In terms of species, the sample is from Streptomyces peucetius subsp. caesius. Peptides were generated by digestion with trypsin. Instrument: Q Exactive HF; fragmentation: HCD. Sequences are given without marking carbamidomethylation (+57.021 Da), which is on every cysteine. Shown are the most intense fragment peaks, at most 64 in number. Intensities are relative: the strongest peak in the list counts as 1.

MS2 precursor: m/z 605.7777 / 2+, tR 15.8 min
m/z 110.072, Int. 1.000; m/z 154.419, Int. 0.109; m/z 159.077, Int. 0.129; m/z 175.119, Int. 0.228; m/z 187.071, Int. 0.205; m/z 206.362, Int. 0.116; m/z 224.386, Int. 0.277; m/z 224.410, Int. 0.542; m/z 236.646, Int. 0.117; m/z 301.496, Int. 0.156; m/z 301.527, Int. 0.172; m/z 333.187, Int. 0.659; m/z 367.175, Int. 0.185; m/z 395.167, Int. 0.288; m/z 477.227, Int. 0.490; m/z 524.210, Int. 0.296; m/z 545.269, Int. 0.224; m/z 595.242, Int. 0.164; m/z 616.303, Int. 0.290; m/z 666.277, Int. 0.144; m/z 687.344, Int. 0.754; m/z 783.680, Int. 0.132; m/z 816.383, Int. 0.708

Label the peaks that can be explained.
{"imm H": 110.072, "a2": 159.077, "y1": 175.119, "b2": 187.071, "y3": 333.187, "a4": 367.175, "b4": 395.167, "y9^2": 477.227, "b5": 524.210, "y5": 545.269, "b6": 595.242, "y6": 616.303, "b7": 666.277, "y7": 687.344, "y8": 816.383}

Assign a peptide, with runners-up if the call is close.
DAAHEAAPDGTR
Posterior probability: 0.99

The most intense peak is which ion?
m/z 110.072 is identified as imm H, representing the immonium ion of histidine.

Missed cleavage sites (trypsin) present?
No, none.

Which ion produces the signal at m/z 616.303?
The peak at m/z 616.303 is the ion y6, which here means the last 6 residues (APDGTR), charge 1+.